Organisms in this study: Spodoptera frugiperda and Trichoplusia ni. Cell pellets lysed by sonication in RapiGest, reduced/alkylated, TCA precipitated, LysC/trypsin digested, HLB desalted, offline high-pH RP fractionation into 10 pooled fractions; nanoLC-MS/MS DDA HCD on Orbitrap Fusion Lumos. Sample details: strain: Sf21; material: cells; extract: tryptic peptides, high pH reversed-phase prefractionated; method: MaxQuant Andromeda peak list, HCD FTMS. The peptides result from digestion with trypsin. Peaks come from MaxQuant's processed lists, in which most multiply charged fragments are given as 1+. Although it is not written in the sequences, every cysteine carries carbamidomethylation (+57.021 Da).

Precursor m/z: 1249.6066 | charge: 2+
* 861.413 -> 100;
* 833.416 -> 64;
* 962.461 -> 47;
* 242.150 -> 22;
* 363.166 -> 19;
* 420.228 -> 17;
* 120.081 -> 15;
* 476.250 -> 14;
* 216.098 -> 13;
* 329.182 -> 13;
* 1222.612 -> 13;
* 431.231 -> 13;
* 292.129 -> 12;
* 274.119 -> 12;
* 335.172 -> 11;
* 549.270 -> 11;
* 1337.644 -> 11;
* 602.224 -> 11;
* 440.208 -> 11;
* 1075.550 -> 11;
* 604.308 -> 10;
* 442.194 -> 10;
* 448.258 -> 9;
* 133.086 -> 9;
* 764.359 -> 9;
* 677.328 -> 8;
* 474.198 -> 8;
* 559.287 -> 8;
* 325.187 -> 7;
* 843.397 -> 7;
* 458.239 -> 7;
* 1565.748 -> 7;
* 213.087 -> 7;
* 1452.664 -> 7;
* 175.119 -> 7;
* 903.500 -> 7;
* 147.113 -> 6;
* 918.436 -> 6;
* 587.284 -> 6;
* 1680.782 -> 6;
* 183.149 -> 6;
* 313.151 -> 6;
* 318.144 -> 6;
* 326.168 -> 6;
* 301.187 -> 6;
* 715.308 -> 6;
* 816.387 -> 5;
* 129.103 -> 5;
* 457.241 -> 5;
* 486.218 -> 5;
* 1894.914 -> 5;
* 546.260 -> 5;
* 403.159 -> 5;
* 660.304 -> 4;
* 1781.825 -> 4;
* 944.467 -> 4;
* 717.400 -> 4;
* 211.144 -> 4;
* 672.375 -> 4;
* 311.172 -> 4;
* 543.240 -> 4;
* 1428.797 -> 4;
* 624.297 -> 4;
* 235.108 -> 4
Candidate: FSGALQLTDLDDFITPSQECIK (high)
Modified residues: only the fixed ones
Matched intensity: 68%
Backbone bonds with an ion: 19 of 21
Order not fixed by the main ion series: F1-S2, C20-I21
Peaks accounted for:
y1 +K: 147.11
y3 +CI: 420.23
y4 +E: 549.27
y5 +Q: 677.33
y6 +S: 764.36
y7 +P: 861.41
y8 +T: 962.46
y9 +I: 1075.55
y10 +F: 1222.61
y11 +D: 1337.64
y12 +D: 1452.66
y13 +L: 1565.75
y14 +D: 1680.78
y15 +T: 1781.83
y16 +L: 1894.91
b2 +FS: 235.11
b3 +G: 292.13
b4 +A: 363.17
b5 +L: 476.25
b6 +Q: 604.31
b7 +L: 717.40
y1-H2O: 129.10
y5-NH3: 660.30
y7-H2O: 843.40
b3-H2O: 274.12
b5-H2O: 458.24
b6-NH3: 587.28
a4: 335.17
a5: 448.26
internal SQ: 216.10
internal LQ: 242.15
internal PSQ: 313.15
internal SGAL: 329.18
internal PSQE: 442.19
internal PSQEC: 602.22
internal PSQECI: 715.31
imm. F: 120.08